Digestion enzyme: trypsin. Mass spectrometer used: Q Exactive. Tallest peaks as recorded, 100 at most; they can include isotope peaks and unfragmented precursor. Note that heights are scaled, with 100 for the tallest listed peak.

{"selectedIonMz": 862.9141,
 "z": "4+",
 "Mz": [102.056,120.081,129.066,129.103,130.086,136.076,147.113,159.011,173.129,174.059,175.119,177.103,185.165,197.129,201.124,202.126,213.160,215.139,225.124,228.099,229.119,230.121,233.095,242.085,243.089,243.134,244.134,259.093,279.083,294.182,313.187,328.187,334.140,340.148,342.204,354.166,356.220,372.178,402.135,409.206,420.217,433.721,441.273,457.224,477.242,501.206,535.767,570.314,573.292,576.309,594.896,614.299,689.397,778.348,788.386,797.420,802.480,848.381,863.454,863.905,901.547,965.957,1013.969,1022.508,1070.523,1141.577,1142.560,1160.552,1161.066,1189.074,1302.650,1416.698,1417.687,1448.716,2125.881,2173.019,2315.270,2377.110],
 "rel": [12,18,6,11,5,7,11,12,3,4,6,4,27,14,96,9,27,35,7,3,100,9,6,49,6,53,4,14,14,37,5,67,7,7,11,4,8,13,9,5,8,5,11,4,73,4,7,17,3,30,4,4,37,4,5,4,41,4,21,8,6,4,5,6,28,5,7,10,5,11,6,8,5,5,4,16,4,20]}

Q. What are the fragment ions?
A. 102.056: Imm-E, 120.081: Imm-F, 129.103: y1-H2O, 130.086: y1-NH3, 147.113: y1, 185.165: internal IV-CO, 201.124: a2, 202.126: a2 M+1, 213.160: internal IV, 215.139: internal LE-CO, 225.124: internal LE-H2O, 229.119: b2, 230.121: b2 M+1, 243.134: internal LE, 259.093: internal EE, 294.182: y2, 328.187: b3, 334.140: internal GFE, 342.204: internal VLE, 354.166: internal ELE-H2O, 356.220: internal LEL, 372.178: internal ELE, 409.206: y3, 441.273: b4, 457.224: y12+++, 535.767: y9++, 570.314: b5, 788.386: y6, 965.957: y17++, 1013.969: y18-NH3++, 1022.508: y18++, 1070.523: y9, 1141.577: y10, 1160.552: y20++, 1189.074: y21++, 2173.019: y19, 2377.110: y21

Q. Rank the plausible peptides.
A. DIVLELEEMGFEIEASHHEVAPGQHEIDFK - 99%

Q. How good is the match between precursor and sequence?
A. Calculated m/z 862.9146 implies an error of -0.6 ppm.

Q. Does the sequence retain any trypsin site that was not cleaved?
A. No, none.